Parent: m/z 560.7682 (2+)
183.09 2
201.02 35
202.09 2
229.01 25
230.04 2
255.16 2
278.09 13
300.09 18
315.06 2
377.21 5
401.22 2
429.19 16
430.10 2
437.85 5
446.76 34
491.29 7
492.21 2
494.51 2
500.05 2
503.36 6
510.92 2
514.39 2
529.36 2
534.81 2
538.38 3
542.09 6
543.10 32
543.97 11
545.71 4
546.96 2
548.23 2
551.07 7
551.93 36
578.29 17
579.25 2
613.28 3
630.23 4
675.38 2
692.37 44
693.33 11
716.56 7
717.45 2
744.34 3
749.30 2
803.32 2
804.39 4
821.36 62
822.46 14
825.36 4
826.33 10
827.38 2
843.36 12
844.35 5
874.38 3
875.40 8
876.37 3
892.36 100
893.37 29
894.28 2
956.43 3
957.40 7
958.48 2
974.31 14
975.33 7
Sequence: DLAENSNVMK, very strong, 99%
Mods: none; Elemental formula: C45H77N13O18S; Precursor mass error: -1.0 ppm; Observed mass: 1119.522 Da; Stretches of unproven order: none
Assigned peaks: 201.02 (a2) | 229.01 (b2) | 278.09 (y2) | 300.09 (b3) | 377.21 (y3) | 429.19 (b4) | 430.10 (b4 M+1) | 446.76 (y8²⁺) | 491.29 (y4) | 492.21 (y4 M+1) | 503.36 (y9²⁺) | 543.10 (b5) | 543.97 (b5 M+1) | 551.93 (precursor-H2O²⁺) | 578.29 (y5) | 579.25 (y5 M+1) | 613.28 (b6-NH3) | 630.23 (b6) | 692.37 (y6) | 693.33 (y6 M+1) | 744.34 (b7) | 803.32 (y7-H2O) | 804.39 (y7-NH3) | 821.36 (y7) | 822.46 (y7 M+1) | 825.36 (b8-H2O) | 826.33 (b8-NH3) | 827.38 (b8-NH3 M+1) | 843.36 (b8) | 844.35 (b8 M+1) | 874.38 (y8-H2O) | 875.40 (y8-NH3) | 876.37 (y8-NH3 M+1) | 892.36 (y8) | 893.37 (y8 M+1) | 956.43 (b9-H2O) | 957.40 (b9-NH3) | 958.48 (b9-NH3 M+1) | 974.31 (b9) | 975.33 (b9 M+1)

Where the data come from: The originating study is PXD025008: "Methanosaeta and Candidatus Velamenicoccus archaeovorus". Conditions of this sample: run type: fraction series; organism: Methanosaeta and Candidatus Velamenicoccus archaeovorus (enrichment culture); material: cells; medium: methanogenic medium with limonene as carbon source; extract: 10 000 S pellet (10kS cells); fraction: gel slice 02. Protein cleavage by trypsin. For these measurements the instrument was LTQ Orbitrap Velos and fragmentation was done by CID. MS2 resolution: low (0.5 m/z tolerance).